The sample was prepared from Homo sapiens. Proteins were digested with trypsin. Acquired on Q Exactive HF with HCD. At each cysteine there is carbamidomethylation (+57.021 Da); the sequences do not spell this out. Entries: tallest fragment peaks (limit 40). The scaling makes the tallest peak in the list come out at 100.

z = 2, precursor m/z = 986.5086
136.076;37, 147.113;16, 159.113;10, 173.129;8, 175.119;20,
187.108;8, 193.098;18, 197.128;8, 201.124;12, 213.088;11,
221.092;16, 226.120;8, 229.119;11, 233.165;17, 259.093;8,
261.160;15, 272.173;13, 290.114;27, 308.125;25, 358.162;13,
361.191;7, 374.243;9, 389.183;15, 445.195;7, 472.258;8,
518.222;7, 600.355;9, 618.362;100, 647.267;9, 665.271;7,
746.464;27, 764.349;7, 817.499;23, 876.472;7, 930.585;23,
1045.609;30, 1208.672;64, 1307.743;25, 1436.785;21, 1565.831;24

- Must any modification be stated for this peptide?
  No, there is none to report.

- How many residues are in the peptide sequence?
  The peptide has 18 residues.

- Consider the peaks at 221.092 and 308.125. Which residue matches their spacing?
  Gap of 87.033 observed, consistent with residue mass 87.032 for serine (S).

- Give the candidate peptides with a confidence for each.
  GYSVEEVYDLAKPFGGLK, 99%

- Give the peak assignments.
  147.113 is y1 | 374.243 is y4 | 618.362 is y6 | 746.464 is y7 | 817.499 is y8 | 930.585 is y9 | 1045.609 is y10 | 1208.672 is y11 | 1307.743 is y12 | 1436.785 is y13 | 1565.831 is y14 | 876.472 is y16^2+ | 221.092 is b2 | 308.125 is b3 | 764.349 is b7 | 290.114 is b3-H2O | 389.183 is b4-H2O | 518.222 is b5-H2O | 647.267 is b6-H2O | 193.098 is a2 | 159.113 is SV-CO internal | 187.108 is SV internal | 201.124 is VE-CO internal | 229.119 is VE internal | 259.093 is EE internal | 358.162 is VEE internal | 445.195 is SVEE internal | 472.258 is PFGGL internal | 136.076 is imm Y

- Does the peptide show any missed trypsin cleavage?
  Zero.

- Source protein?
  Zinc finger protein 638 (ZNF638, Q14966), residues 916 to 933.

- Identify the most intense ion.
  m/z 618.362 = y6; the last 6 residues (PFGGLK), charge 1+.